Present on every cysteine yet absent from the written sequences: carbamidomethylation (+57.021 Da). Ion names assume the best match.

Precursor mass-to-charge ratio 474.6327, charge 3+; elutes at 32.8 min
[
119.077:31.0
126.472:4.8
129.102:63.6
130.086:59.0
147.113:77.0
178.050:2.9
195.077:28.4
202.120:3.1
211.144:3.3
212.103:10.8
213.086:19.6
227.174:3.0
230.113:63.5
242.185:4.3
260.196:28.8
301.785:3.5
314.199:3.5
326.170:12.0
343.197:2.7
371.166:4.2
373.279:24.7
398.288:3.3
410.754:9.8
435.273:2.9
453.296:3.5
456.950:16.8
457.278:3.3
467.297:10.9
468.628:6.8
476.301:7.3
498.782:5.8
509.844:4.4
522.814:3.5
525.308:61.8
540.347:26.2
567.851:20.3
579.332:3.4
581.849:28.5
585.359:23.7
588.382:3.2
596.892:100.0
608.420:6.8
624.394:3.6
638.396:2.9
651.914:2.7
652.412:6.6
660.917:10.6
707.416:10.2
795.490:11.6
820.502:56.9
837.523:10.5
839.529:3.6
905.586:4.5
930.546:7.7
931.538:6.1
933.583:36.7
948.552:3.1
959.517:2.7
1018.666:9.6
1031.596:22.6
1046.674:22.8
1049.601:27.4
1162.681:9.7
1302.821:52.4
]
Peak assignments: 147.113 = y1 +K, 260.196 = y2 +L, 373.279 = y3 +I, 585.359 = y5 +PD, 795.490 = y7 +PL, 476.301 = y8++ +R, 540.347 = y9++ +K, 596.892 = y10++ +L, 660.917 = y11++ +Q, 230.113 = b2 +TQ, 343.197 = b3 +L, 314.199 = b5++ +KR, 837.523 = b7 +PL, 1049.601 = b9 +PD, 525.308 = b9++, 1162.681 = b10 +I, 581.849 = b10++, 638.396 = b11++ +L, 129.102 = y1-H2O, 130.086 = y1-NH3, 242.185 = y2-H2O, 933.583 = y8-H2O, 467.297 = y8-H2O++, 588.382 = y10-NH3++, 1302.821 = y11-H2O, 651.914 = y11-H2O++, 652.412 = y11-NH3++, 212.103 = b2-H2O, 213.086 = b2-NH3, 326.170 = b3-NH3, 707.416 = b6-NH3, 820.502 = b7-NH3, 410.754 = b7-NH3++, 1031.596 = b9-H2O, 202.120 = a2, 468.628 = p-H2O+++, 211.144 = PL internal, 227.174 = IL internal, 398.288 = LKR internal
Candidate: TQLKRPLPDILK
Posterior probability: 99%
Modifications: none; Molecular formula: C65H116N18O17; Calculated mass: 1420.8766 Da; Mass error: -0.2 ppm; Share of listed intensity explained: 81%; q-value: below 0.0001

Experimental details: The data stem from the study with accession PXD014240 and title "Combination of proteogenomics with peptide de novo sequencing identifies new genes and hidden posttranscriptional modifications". The sample derives from Sordaria macrospora. Recorded for this sample: strain: R19027 (wild type); genotype: wild type; genome: PRJNA391581; material: mycelium; time: 7 days; medium: BMM liquid medium; method: trypsin digestion, pH 8. Enzymatic digestion was performed using trypsin.